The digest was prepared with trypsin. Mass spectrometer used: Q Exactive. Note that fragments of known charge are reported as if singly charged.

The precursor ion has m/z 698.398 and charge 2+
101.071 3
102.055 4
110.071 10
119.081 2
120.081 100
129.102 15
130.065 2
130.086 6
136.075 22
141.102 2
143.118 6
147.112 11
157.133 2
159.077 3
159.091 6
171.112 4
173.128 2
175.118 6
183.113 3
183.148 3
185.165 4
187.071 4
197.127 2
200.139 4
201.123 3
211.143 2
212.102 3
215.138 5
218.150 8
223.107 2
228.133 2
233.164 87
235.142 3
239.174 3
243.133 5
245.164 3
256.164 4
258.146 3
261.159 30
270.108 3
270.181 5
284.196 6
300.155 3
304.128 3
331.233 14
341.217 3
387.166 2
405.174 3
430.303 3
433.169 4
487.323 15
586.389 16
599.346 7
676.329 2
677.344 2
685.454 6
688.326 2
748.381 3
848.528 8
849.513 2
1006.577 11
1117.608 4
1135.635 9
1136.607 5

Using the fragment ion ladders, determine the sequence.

Charge 2+ and m/z 698.398 put the neutral mass of the precursor at 1394.781 Da.

Beginning at water plus a proton (19.018), read the y ions from the C-terminus:
y1 147.112: +128.094 = K
y2 218.150: +71.038 = A
y3 331.233: +113.083 = L/I
y4 430.303: +99.070 = V
y5 487.323: +57.020 = G
y6 586.389: +99.066 = V
y7 685.454: +99.065 = V
y8 848.528: +163.074 = Y
y ion 1135.635: +287.107 = possibly T + W (order not shown)
MH+ - last y ion: 260.15 = possibly F + L/I (order not shown)

Together the steps give [260.15 Da][287.107 Da]YVVGVLAK, with each open stretch written as its mass. Leu and Ile weigh the same, so both are written L.

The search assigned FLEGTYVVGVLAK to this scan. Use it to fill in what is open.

FL weighs 260.152, for the gap of 260.15.
EGT weighs 287.112, for the gap of 287.107.
Total: 1394.781 Da calculated, 1394.781 Da from the precursor.

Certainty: very high
Peak assignments: 120.081 is immonium F; 233.164 is a2+; 261.159 is b2+; 136.075 is immonium Y; 586.389 is y6+; 129.102 is y1-H2O+; 487.323 is y5+; 331.233 is y3+; 147.112 is y1+; 1135.635 is y11+; 848.528 is y8+; 218.150 is y2+; 130.086 is y1-NH3+; 284.196 is internal VLA; 685.454 is y7+; 215.138 is internal LE-CO; 243.133 is internal LE; 270.181 is internal GVL; 200.139 is y2-H2O+; 187.071 is internal EG; 102.055 is immonium E; 256.164 is internal VVG; 430.303 is y4+; 201.123 is y2-NH3+; 159.077 is internal GT; 341.217 is internal GVLA; 300.155 is internal LEG